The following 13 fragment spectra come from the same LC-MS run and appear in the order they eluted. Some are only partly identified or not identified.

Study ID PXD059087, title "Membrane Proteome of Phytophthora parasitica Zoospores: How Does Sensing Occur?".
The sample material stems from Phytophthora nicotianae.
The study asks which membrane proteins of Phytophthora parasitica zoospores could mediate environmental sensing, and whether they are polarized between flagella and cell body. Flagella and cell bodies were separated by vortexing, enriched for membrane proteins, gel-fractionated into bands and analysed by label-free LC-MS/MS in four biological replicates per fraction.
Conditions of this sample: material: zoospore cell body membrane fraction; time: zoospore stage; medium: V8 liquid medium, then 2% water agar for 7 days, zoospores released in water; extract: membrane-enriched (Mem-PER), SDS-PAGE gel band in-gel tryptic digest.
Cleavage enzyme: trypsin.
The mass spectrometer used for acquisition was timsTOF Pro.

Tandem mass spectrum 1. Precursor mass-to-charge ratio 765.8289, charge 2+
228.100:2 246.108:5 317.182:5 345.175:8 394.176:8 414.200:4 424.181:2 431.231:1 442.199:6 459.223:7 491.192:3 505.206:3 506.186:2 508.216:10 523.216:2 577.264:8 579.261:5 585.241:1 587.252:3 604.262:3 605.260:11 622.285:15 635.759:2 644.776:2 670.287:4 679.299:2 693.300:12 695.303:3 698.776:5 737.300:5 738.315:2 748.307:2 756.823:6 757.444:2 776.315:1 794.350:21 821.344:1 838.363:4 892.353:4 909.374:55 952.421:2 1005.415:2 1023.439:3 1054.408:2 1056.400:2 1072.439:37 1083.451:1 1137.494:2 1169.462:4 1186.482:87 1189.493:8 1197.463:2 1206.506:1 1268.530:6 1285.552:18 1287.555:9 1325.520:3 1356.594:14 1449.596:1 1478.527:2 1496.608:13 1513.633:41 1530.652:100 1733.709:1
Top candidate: SSAVNYDTNANSC(+57.02)K
How sure: confident, 99%
Calculated monoisotopic mass: 1529.6416 Da
Mass error: +1.1 ppm
Neutral mass: 1529.643 Da
Matched peaks: [(394.18, "y3"), (508.22, "y4"), (579.26, "y5"), (693.30, "y6"), (794.35, "y7"), (909.37, "y8"), (1072.44, "y9"), (1186.48, "y10"), (1285.55, "y11"), (1356.59, "y12"), (246.11, "b3"), (345.18, "b4"), (459.22, "b5"), (622.29, "b6"), (737.30, "b7"), (838.36, "b8"), (1023.44, "b10"), (1137.49, "b11"), (491.19, "y4-NH3"), (892.35, "y8-NH3"), (1054.41, "y9-H2O"), (1169.46, "y10-NH3"), (585.24, "y10-NH3²⁺"), (1268.53, "y11-NH3"), (670.29, "y12-NH3²⁺"), (228.10, "b3-H2O"), (442.20, "b5-NH3"), (604.26, "b6-H2O"), (605.26, "b6-NH3"), (821.34, "b8-NH3"), (1005.42, "b10-H2O"), (1206.51, "b12-H2O"), (317.18, "a4"), (756.82, "precursor-H2O²⁺"), (1530.65, "precursor")]

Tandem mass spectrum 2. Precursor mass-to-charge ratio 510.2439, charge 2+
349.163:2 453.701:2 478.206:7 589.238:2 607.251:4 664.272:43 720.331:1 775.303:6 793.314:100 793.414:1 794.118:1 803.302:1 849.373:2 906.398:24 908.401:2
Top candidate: LLEGEEC(+57.02)R(+14.02)
How sure: tentative, 50%
Other candidates: LLEGEE(+14.02)C(+57.02)R (tentative, 40%)
Same sequence; the site is what is uncertain.
Neutral mass: 1018.473 Da
Matched peaks (best match): [(349.16, "y2"), (478.21, "y3"), (607.25, "y4"), (664.27, "y5"), (793.31, "y6"), (906.40, "y7"), (453.70, "y7²⁺"), (589.24, "y4-H2O"), (775.30, "y6-H2O")]

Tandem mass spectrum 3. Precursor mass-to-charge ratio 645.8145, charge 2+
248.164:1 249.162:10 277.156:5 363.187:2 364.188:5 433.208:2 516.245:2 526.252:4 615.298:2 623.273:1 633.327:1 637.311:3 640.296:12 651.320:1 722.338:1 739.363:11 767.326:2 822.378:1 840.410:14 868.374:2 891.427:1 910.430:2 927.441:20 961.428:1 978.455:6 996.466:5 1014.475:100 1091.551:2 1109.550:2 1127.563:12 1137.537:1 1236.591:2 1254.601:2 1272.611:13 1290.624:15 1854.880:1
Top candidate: YLSSTVNYDTK
How sure: confident, 99%
Calculated monoisotopic mass: 1289.6139 Da
Mass error: +0.4 ppm
Neutral mass: 1289.614 Da
Matched peaks: [(248.16, "y2"), (363.19, "y3"), (526.25, "y4"), (640.30, "y5"), (739.36, "y6"), (840.41, "y7"), (927.44, "y8"), (1014.48, "y9"), (1127.56, "y10"), (277.16, "b2"), (364.19, "b3"), (623.27, "y5-NH3"), (722.34, "y6-NH3"), (996.47, "y9-H2O"), (1109.55, "y10-H2O"), (433.21, "b4-H2O"), (633.33, "b6-H2O"), (910.43, "b8-H2O"), (249.16, "a2"), (637.31, "precursor-NH3²⁺"), (1290.62, "precursor")]

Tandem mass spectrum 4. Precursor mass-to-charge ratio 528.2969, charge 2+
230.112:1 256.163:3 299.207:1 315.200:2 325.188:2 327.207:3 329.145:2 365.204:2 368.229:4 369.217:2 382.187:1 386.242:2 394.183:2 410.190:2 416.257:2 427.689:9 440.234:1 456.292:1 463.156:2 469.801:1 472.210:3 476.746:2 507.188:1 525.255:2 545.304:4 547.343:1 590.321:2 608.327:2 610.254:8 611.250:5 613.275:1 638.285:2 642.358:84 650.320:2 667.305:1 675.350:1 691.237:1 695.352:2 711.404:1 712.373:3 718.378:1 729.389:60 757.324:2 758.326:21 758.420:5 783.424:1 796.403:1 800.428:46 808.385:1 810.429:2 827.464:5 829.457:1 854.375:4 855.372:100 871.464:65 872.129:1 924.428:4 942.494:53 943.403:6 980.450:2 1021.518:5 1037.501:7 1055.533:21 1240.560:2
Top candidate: LAAASPQ(+0.98)GALR
How sure: confident, 98%
Calculated monoisotopic mass: 1054.5771 Da
Mass error: +2.0 ppm
Neutral mass: 1054.579 Da
Matched peaks: [(416.26, "y4"), (545.30, "y5"), (642.36, "y6"), (729.39, "y7"), (365.20, "y7²⁺"), (800.43, "y8"), (871.46, "y9"), (942.49, "y10"), (256.16, "b3"), (327.21, "b4"), (712.37, "y7-NH3"), (299.21, "a4"), (230.11, "int(AAS)")]

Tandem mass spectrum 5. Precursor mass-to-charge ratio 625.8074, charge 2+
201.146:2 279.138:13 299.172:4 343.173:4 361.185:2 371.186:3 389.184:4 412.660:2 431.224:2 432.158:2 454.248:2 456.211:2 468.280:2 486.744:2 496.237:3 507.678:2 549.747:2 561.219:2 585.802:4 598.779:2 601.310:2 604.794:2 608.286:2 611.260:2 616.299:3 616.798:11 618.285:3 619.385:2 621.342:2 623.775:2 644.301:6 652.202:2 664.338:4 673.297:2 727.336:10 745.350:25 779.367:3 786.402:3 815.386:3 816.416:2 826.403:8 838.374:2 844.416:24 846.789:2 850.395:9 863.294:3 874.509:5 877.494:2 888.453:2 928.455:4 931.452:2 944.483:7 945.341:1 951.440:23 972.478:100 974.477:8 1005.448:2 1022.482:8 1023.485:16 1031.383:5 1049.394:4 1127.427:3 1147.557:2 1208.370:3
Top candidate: NIATADALEGM(+15.99)K isolated at M+1
How sure: leaning, 75%
Neutral mass: 1249.600 Da (M+1 peak)
Matched peaks: [(664.34, "y6"), (779.37, "y7"), (850.40, "y8"), (951.44, "y9"), (1022.48, "y10"), (299.17, "b3"), (786.40, "y8-CH4SO"), (1005.45, "y10-NH3"), (616.30, "precursor-H2O²⁺"), (616.80, "precursor-NH3²⁺"), (1023.49, "y10+i")]

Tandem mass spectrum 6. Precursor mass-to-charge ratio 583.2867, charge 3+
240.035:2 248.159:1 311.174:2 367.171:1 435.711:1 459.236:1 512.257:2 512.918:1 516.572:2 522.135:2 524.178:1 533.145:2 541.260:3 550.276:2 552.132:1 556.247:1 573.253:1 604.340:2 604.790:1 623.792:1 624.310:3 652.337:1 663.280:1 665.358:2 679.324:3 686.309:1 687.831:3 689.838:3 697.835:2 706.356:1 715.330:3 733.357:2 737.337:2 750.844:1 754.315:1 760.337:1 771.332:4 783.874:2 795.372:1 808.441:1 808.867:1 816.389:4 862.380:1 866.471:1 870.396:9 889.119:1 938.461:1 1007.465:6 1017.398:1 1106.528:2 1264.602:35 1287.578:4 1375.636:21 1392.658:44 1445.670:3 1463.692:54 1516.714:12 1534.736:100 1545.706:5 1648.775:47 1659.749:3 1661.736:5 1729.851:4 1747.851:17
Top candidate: none found
Neutral mass: 1746.838 Da

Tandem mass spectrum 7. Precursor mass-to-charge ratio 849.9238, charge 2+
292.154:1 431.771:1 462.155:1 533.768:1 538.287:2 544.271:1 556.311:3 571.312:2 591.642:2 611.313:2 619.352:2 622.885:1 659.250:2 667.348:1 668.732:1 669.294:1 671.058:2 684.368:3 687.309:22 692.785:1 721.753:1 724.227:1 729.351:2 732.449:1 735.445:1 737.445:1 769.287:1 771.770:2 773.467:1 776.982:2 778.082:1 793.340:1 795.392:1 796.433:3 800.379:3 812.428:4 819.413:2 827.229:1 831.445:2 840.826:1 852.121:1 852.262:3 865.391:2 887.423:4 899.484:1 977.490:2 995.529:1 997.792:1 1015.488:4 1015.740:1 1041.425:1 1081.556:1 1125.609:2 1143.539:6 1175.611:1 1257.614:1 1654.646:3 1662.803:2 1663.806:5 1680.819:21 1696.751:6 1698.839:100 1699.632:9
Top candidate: QISNLQQSISD(-18.01)AEQR
How sure: tentative, 45%
Other candidates: QISNLQQSIS(-18.01)DAEQR (doubtful, 25%); QISNLQQSISDAE(-18.01)QR (doubtful, 20%)
Same sequence; the site is what is uncertain.
Neutral mass: 1697.833 Da
Matched peaks (best match): [(687.31, "y6"), (800.38, "y7"), (887.42, "y8"), (1015.49, "y9"), (1143.54, "y10"), (729.35, "y13²⁺"), (556.31, "b5"), (684.37, "b6"), (812.43, "b7"), (669.29, "y6-H2O"), (667.35, "b6-NH3"), (795.39, "b7-NH3"), (995.53, "b9-NH3"), (1081.56, "b10-H2O"), (1698.84, "precursor")]

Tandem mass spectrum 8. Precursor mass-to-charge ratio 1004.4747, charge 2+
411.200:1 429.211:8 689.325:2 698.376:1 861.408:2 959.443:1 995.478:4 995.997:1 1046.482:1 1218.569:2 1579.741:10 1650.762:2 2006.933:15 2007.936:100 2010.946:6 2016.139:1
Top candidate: TGQAAPYTATSC(+57.02)TSTLSYK
How sure: fairly confident, 90%
Calculated monoisotopic mass: 2006.9255 Da
Mass error: +4.6 ppm
Neutral mass: 2006.935 Da
Matched peaks: [(698.38, "y6"), (959.44, "y8"), (1046.48, "y9"), (1218.57, "y11"), (1579.74, "y14"), (1650.76, "y15"), (429.21, "b5"), (689.33, "b7"), (861.41, "b9"), (411.20, "b5-H2O"), (995.48, "precursor-H2O²⁺"), (2007.94, "precursor")]

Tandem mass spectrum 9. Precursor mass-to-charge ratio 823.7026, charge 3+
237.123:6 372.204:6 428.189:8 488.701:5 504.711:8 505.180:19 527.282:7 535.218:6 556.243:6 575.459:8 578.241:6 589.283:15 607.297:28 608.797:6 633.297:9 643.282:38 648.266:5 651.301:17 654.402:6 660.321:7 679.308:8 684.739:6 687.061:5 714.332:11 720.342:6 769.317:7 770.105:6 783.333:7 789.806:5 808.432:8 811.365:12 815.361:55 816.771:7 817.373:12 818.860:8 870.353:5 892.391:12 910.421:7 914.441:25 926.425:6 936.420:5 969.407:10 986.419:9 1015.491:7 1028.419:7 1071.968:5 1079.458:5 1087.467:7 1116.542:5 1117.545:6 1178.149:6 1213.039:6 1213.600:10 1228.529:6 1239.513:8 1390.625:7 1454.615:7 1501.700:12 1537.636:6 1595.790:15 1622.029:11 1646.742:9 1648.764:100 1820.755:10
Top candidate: TYTDAVC(+57.02)GTGETPTTVTASQGTNH
How sure: fairly confident, 90%
Calculated monoisotopic mass: 2468.0762 Da
Mass error: +4.0 ppm
Neutral mass: 2468.086 Da
Matched peaks: [(428.19, "y4"), (556.24, "y5"), (643.28, "y6"), (815.36, "y8"), (914.44, "y9"), (1015.49, "y10"), (1116.54, "y11"), (1213.60, "y12"), (607.30, "y12²⁺"), (651.30, "b6"), (969.41, "b9"), (1454.62, "b14"), (633.30, "b6-H2O"), (1537.64, "b15-H2O"), (237.12, "a2"), (1117.55, "y11+i")]

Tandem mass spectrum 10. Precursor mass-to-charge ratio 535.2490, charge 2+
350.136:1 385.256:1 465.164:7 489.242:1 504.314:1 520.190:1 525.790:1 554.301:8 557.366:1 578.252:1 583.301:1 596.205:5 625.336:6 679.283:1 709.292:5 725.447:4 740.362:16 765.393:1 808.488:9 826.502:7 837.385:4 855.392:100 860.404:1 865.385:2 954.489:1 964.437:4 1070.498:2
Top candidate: DVDN(+0.98)AYMIK
How sure: confident, 99%
Calculated monoisotopic mass: 1068.4798 Da
Mass error: +3.4 ppm
Neutral mass: 1068.483 Da
Matched peaks: [(554.30, "y4"), (625.34, "y5"), (740.36, "y6"), (855.39, "y7"), (837.39, "y7-H2O"), (350.14, "int(N(+0.98)AY)"), (465.16, "int(DN(+0.98)AY)")]

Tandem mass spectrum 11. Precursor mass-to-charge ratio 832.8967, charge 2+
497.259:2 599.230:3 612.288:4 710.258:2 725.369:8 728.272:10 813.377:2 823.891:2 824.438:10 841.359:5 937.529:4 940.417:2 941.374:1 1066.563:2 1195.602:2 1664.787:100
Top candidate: LN(-17.03)GSDEEIVIDAHNR
How sure: leaning, 70%
Neutral mass: 1663.779 Da
Matched peaks: [(497.26, "y4"), (612.29, "y5"), (725.37, "y6"), (824.44, "y7"), (937.53, "y8"), (1066.56, "y9"), (1195.60, "y10"), (599.23, "b6"), (728.27, "b7"), (841.36, "b8"), (940.42, "b9"), (710.26, "b7-H2O"), (823.89, "precursor-H2O²⁺"), (1664.79, "precursor")]

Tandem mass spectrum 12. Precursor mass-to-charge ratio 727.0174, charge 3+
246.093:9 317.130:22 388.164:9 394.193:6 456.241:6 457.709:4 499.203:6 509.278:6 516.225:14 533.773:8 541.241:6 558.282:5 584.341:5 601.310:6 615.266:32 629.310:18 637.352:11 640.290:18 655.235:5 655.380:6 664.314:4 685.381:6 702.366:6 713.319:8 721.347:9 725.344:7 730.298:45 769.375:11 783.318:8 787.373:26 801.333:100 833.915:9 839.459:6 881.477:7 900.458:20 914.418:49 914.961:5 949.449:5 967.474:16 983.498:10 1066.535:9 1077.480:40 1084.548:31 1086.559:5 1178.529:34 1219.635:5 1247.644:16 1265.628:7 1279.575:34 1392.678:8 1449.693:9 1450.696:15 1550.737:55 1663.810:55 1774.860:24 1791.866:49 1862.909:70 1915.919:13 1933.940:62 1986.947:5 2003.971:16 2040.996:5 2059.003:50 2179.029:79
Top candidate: C(+71.04)AAAQLTGITTYLADGNC(+57.02)HK
How sure: leaning, 75%
Neutral mass: 2178.030 Da
Matched peaks: [(615.27, "y5"), (730.30, "y6"), (801.33, "y7"), (914.42, "y8"), (457.71, "y8²⁺"), (1077.48, "y9"), (1178.53, "y10"), (1279.58, "y11"), (640.29, "y11²⁺"), (1392.68, "y12"), (1449.69, "y13"), (725.34, "y13²⁺"), (1550.74, "y14"), (1663.81, "y15"), (1791.87, "y16"), (1862.91, "y17"), (1933.94, "y18"), (967.47, "y18²⁺"), (246.09, "b2"), (317.13, "b3"), (388.16, "b4"), (516.23, "b5"), (629.31, "b6"), (787.37, "b8"), (900.46, "b9"), (1265.63, "b12"), (783.32, "y7-H2O"), (1774.86, "y16-NH3"), (1915.92, "y18-H2O"), (1986.95, "y19-H2O"), (499.20, "b5-NH3"), (713.32, "b7-NH3"), (769.38, "b8-H2O"), (983.50, "b10-H2O"), (1084.55, "b11-H2O"), (601.31, "a6"), (721.35, "precursor-NH3³⁺"), (2179.03, "precursor"), (1450.70, "y13+i")]

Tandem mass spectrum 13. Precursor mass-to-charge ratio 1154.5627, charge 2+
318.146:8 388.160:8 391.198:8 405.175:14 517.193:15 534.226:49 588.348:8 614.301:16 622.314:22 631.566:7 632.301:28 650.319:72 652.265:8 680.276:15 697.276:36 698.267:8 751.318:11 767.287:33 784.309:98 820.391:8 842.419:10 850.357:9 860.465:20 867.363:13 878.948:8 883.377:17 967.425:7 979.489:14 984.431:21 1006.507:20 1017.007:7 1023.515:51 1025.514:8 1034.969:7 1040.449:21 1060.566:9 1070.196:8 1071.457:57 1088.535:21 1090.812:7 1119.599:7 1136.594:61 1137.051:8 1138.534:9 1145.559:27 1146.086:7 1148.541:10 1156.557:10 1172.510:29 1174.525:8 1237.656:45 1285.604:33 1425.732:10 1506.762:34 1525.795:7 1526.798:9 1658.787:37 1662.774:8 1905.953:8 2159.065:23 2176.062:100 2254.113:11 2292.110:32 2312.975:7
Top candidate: VYGAGTTPLYLTSTVSYESNAN
How sure: confident, 99%
Calculated monoisotopic mass: 2307.0907 Da
Mass error: +8.7 ppm
Neutral mass: 2307.111 Da
Matched peaks: [(318.15, "y3"), (405.18, "y4"), (534.23, "y5"), (697.28, "y6"), (784.31, "y7"), (883.38, "y8"), (984.43, "y9"), (1071.46, "y10"), (1172.51, "y11"), (1285.60, "y12"), (1658.79, "y15"), (391.20, "b4"), (650.32, "b7"), (860.47, "b9"), (1023.52, "b10"), (1136.59, "b11"), (1237.66, "b12"), (1425.73, "b14"), (2176.06, "b21"), (517.19, "y5-NH3"), (767.29, "y7-NH3"), (632.30, "b7-H2O"), (1506.76, "b15-H2O"), (1145.56, "precursor-H2O²⁺")]